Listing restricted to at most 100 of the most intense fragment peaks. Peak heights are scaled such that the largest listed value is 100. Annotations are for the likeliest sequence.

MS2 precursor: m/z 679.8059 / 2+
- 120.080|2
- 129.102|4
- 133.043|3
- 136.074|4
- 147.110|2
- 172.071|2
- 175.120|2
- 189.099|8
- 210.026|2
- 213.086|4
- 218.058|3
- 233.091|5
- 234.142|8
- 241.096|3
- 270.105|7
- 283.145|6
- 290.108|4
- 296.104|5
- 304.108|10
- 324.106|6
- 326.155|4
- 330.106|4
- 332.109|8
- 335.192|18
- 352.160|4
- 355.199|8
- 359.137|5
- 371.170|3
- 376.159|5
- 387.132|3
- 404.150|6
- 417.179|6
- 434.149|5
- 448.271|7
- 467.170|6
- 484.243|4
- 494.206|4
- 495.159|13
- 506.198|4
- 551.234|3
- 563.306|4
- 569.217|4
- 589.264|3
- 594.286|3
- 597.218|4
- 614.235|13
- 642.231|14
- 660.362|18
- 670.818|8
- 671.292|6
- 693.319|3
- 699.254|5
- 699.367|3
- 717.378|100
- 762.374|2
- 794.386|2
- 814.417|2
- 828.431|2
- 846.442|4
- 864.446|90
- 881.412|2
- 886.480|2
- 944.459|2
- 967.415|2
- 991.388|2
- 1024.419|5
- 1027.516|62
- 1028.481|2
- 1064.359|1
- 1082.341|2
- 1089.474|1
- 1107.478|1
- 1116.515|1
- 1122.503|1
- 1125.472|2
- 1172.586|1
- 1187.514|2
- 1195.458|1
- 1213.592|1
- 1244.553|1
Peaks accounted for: y1 +K (147.110) | y2 +S (234.142) | y3 +T (335.192) | y4 +I (448.271) | y5 +D (563.306) | y6 +P (660.362) | y7 +G (717.378) | y8 +F (864.446) | y9 +Y (1027.516) | y11 +GC(cam) (1244.553) | b3 +GGG (172.071) | b5 +C(cam)Y (495.159) | b6 +F (642.231) | b7 +G (699.254) | b10 +PDI (1024.419) | b11 +T (1125.472) | y1-H2O (129.102) | y7-H2O (699.367) | y8-H2O (846.442) | b11-H2O (1107.478) | a5 (467.170) | a6 (614.235) | precursor-NH3++ (671.292) | internal PD (213.086) | internal GC(cam) (218.058) | internal GPD (270.105) | internal FGPD (417.179) | imm(F) (120.080) | imm(C(cam)) (133.043) | imm(Y) (136.074)
Possible peptides:
- GGGC(cam)YFGPDITSK [almost certain, 99%]
Formula: C59H87N15O20S; Calculated mass: 1357.5973 Da; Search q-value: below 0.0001; Source protein: Serine/threonine-protein phosphatase with EF-hands (PPEF1, A0A8D1HS82); Precursor neutral mass: 1357.597 Da

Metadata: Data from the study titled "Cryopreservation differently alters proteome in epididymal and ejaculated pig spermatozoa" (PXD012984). The sample was obtained from Sus scrofa domesticus. Conditions of this sample: material: spermatozoa. Enzymatic digestion was performed using trypsin. For these measurements the instrument was TripleTOF 5600.